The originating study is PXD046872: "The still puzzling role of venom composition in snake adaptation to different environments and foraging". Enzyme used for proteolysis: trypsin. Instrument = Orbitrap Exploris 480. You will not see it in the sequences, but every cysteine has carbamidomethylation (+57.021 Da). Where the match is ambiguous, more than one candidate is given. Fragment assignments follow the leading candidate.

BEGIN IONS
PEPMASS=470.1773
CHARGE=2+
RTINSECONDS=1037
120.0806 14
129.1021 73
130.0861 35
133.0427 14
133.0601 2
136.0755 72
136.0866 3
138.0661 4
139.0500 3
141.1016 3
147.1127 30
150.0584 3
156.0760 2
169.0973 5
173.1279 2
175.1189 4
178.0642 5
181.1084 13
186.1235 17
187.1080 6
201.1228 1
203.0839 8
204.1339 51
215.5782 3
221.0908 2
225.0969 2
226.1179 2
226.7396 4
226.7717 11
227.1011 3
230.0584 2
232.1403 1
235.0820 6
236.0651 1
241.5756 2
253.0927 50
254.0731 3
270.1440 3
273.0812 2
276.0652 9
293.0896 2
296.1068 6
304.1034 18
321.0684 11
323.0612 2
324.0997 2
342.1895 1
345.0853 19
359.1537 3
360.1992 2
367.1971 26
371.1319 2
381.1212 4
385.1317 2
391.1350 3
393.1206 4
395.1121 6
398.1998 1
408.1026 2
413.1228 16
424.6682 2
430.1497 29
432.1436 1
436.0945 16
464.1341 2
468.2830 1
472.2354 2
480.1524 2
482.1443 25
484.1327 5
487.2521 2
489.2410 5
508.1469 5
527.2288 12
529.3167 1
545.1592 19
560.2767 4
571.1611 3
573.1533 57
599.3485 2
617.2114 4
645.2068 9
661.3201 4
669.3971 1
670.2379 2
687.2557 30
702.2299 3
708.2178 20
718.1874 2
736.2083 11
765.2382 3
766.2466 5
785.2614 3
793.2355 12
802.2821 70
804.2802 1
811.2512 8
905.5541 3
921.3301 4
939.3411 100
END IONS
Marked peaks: [(147.1127, "y1"), (204.1339, "y2"), (367.1971, "y3"), (527.2288, "y4"), (687.2557, "y5"), (802.2821, "y6"), (253.0927, "b2"), (413.1228, "b3"), (573.1533, "b4"), (793.2355, "b6"), (129.1021, "y1-H2O"), (130.0861, "y1-NH3"), (186.1235, "y2-H2O"), (187.1080, "y2-NH3"), (785.2614, "y6-NH3"), (235.0820, "b2-H2O"), (395.1121, "b3-H2O"), (225.0969, "a2"), (385.1317, "a3"), (545.1592, "a4"), (765.2382, "a6"), (939.3411, "precursor"), (221.0908, "internal YG"), (276.0652, "internal DC"), (296.1068, "internal CY-CO"), (321.0684, "internal CC"), (324.0997, "internal CY"), (381.1212, "internal CYG"), (436.0945, "internal DCC"), (484.1327, "internal CCY"), (133.0427, "imm(C(cam))"), (136.0755, "imm(Y)")]
What it could be:
  HDCCYGK (prob. 0.99)
Modified residues: only the fixed ones
Molecular formula: C37H54N12O13S2
Monoisotopic mass: 938.3375 Da
Precursor error: +2.7 ppm
Termini: one end was not made by the enzyme
Order not fixed by the main ion series: none